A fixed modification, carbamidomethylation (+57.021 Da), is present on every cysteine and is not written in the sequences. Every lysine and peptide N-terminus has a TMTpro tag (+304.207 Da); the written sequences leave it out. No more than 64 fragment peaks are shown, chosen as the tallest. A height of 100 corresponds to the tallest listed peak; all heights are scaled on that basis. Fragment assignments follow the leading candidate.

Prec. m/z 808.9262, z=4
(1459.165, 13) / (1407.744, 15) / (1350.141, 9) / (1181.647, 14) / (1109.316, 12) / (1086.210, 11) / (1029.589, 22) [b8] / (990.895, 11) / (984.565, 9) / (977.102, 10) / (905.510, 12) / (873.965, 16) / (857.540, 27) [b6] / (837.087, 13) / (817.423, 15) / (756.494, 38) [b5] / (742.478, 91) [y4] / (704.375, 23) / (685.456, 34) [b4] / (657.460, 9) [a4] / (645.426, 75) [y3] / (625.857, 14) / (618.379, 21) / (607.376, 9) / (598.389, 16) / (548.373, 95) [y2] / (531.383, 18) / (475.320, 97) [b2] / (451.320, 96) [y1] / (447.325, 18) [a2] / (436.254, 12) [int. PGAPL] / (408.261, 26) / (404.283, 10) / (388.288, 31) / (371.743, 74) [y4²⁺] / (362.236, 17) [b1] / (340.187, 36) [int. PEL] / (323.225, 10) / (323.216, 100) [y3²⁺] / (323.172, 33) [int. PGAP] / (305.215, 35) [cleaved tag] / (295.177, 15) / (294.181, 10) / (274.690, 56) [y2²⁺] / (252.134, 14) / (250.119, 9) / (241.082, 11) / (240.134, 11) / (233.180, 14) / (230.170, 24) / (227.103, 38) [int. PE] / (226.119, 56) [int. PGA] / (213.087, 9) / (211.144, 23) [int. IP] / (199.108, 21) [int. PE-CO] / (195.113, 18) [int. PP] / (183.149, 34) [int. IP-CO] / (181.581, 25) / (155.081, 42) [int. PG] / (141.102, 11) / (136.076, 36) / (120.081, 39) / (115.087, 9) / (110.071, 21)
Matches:
* GIPLATGDT[+79.9663]S[+79.9663]PEPELLPGAPLPPPK	fairly high, 90%
Molecular formula: C129[13C]14H234N28[15N]4O47P2
Monoisotopic mass: 3231.6730 Da
Mass error: +0.8 ppm
Bond coverage: 10 of 24
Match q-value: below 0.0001
Protein match: Eukaryotic translation initiation factor 3 subunit G (EIF3G, O75821)
Location: 33-57
Measured neutral mass: 3231.676 Da

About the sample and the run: Sample species: Homo sapiens. Sample conditions: material: cortical organoids. Peptides were produced with trypsin as the protease. Acquisition details: instrument Orbitrap Fusion Lumos, fragmentation HCD.